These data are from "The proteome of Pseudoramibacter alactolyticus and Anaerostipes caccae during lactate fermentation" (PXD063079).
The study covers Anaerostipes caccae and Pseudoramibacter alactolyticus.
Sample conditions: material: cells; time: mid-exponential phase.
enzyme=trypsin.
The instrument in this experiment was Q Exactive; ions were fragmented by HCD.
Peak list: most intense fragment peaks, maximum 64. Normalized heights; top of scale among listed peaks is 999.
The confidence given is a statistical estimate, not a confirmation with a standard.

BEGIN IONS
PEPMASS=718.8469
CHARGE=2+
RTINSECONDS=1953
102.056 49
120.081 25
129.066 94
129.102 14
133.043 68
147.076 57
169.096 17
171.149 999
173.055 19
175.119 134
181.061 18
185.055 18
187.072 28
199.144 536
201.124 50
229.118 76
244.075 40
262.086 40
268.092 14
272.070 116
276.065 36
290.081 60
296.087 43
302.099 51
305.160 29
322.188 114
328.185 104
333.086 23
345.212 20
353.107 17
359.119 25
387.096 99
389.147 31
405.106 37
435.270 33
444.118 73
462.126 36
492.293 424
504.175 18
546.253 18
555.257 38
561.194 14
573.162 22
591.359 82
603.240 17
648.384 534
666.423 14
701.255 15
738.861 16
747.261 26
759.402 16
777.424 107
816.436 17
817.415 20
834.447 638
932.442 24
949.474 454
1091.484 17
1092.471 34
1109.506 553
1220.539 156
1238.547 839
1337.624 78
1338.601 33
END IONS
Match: VVEC(cam)DGEGVGLFR, 99%
Modifications: carbamidomethylation on C4 | Theoretical neutral mass: 1435.6766 Da | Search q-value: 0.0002 | Source protein: Phosphoenolpyruvate-protein phosphotransferase (ptsP, B0MJA7) | Protein positions: 282-294 | Organism: Anaerostipes caccae | Measured neutral mass: 1435.679 Da | Order not shown by the fragments: none
Annotated peaks: y1 at 175.119; y2 at 322.188; y3 at 435.270; y4 at 492.293; y5 at 591.359; y6 at 648.384; y7 at 777.424; y8 at 834.447; y9 at 949.474; y10 at 1109.506; y10++ at 555.257; y11 at 1238.547; y12 at 1337.624; b2 at 199.144; b3 at 328.185; b5 at 603.240; y2-NH3 at 305.160; y8-H2O at 816.436; y8-NH3 at 817.415; y9-NH3 at 932.442; y10-NH3 at 1092.471; y10-H2O++ at 546.253; y11-H2O at 1220.539; a2 at 171.149; internal DG at 173.055; internal GE at 187.072; internal VE-CO at 201.124; internal VE at 229.118; internal EC(cam)-CO at 262.086; internal EC(cam)-H2O at 272.070; internal C(cam)D at 276.065; internal EC(cam) at 290.081; internal DGE at 302.099; internal C(cam)DG at 333.086; internal DGEG at 359.119; internal EC(cam)D-H2O at 387.096; internal VEC(cam) at 389.147; internal EC(cam)D at 405.106; internal EC(cam)DG at 462.126; internal VEC(cam)D at 504.175; imm E at 102.056; imm F at 120.081; imm C(cam) at 133.043